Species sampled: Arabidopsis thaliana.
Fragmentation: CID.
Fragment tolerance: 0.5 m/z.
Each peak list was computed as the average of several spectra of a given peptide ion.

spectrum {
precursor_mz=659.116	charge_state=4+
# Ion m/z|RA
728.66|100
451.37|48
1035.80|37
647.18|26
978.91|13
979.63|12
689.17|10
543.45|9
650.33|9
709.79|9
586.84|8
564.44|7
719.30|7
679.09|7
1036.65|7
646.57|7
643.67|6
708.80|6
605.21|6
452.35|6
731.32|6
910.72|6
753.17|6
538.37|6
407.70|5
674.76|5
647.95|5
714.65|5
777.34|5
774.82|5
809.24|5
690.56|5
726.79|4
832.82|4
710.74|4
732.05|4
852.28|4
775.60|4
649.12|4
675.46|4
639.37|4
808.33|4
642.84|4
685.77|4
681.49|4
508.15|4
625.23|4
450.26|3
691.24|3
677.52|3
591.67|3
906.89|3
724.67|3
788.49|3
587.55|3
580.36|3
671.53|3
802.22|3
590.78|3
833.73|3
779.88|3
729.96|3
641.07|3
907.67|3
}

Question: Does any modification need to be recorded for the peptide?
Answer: Modified: yes (an iTRAQ 8-plex tag on the N-terminus, carbamidomethylation on C3 and an iTRAQ 8-plex tag on K19).

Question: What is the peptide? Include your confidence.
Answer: [iTRAQ8plex]-AFC[Carbamidomethyl]FTSGMAALSAVTHLIK[iTRAQ8plex] - confident, 99%

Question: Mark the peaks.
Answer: 451.37: y1; 1035.80: b17++; 978.91: b16++; 543.45: y7++; 564.44: y2; 452.35: y1 iso1; 677.52: y3